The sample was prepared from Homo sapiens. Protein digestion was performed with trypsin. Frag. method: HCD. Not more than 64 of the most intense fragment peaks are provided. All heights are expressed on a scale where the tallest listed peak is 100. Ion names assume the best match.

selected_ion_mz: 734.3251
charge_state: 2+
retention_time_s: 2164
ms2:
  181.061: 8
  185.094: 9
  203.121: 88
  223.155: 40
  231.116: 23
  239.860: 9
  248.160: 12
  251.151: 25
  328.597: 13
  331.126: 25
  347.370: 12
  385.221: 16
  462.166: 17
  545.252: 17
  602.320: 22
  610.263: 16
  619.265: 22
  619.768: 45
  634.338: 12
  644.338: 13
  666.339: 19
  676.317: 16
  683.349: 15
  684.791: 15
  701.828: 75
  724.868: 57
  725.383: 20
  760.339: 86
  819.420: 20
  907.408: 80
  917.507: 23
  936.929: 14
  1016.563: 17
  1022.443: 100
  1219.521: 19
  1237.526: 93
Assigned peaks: 203.12 -> a2, 231.12 -> b2, 248.16 -> y2, 331.13 -> int(SQN[Deamidated]), 385.22 -> y3, 462.17 -> int(MSQN[Deamidated]), 545.25 -> y4, 610.26 -> y10-H2O 2+, 619.27 -> y10 2+, 684.79 -> y11 2+, 760.34 -> y6, 907.41 -> y7, 1022.44 -> y8, 1219.52 -> y10-H2O, 1237.53 -> y10
Putative IDs:
1) VMSQN[Deamidated]FTNC[Carbamidomethyl]HTK: almost certain
Elemental formula: C60H94N18O21S2 | Precursor mass error: +5.0 ppm | Cleavages seen: 8 of 11 | Protein: Ras GTPase-activating protein-binding protein 1 (G3BP1, Q13283) | Location: 65-76 | Taxon: Homo sapiens | Stretches of unproven order: S3-Q4, T7-N8, T11-K12